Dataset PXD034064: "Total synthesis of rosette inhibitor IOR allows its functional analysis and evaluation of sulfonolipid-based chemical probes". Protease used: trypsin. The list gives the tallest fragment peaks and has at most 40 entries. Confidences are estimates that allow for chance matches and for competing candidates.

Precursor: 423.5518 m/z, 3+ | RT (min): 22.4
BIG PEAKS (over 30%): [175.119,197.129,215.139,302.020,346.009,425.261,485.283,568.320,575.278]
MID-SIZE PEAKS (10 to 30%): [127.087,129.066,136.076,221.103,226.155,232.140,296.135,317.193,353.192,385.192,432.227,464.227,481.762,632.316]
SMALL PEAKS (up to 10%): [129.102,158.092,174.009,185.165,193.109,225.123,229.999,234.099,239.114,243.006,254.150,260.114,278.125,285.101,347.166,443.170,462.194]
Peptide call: EIVGTHM[Oxidation]PAAAR
Confidence: almost certain, 99%
Modified residues: oxidation on M7
Molecular formula: C53H89N17O17S
Calculated monoisotopic mass: 1267.6343 Da
Mass error: -0.6 ppm
Explained intensity: 45%
Backbone bonds with an ion: 6 of 11
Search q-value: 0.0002
Source protein: Cinnamyl-alcohol dehydrogenase family/CAD family (PTSG_01107, F2U0U2)
Position in protein: 322-333
Measured neutral mass: 1267.634 Da
Residues the ladder does not order: E1-V3, G4-T5, P8-A9
Labelled peaks: 158.092 = y1-NH3; 175.119 = y1; 215.139 = a2; 225.123 = b2-H2O; 278.125 = internal GTH-H2O; 296.135 = internal GTH; 317.193 = y3; 353.192 = y7-CH4SO^2+; 385.192 = y7^2+; 432.227 = y9-CH4SO^2+; 443.170 = internal GTHM[Oxidation]; 464.227 = y9^2+; 485.283 = y5; 568.320 = y6-CH4SO; 632.316 = y6